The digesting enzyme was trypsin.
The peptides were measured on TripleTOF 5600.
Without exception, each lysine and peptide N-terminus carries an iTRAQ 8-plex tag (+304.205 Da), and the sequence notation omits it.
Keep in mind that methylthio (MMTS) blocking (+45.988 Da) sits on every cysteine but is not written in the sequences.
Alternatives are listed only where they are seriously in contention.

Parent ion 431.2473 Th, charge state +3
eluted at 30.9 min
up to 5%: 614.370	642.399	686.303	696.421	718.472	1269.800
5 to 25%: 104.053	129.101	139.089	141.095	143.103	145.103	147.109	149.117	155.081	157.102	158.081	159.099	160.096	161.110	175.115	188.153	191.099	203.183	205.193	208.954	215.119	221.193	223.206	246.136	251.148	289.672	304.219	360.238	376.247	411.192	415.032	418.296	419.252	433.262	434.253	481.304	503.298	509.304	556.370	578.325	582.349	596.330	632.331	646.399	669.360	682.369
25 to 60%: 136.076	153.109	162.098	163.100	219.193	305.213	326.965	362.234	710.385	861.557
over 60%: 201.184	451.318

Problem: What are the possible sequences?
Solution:
* GFSGGMK (prob. 0.98)

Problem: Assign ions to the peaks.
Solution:
* 451.318 = y1
* 362.234 = b1
* 305.213 = whole tag
* 710.385 = b5
* 509.304 = b2
* 481.304 = a2
* 104.053 = M immonium
* 582.349 = y2
* 578.325 = b3-H2O
* 596.330 = b3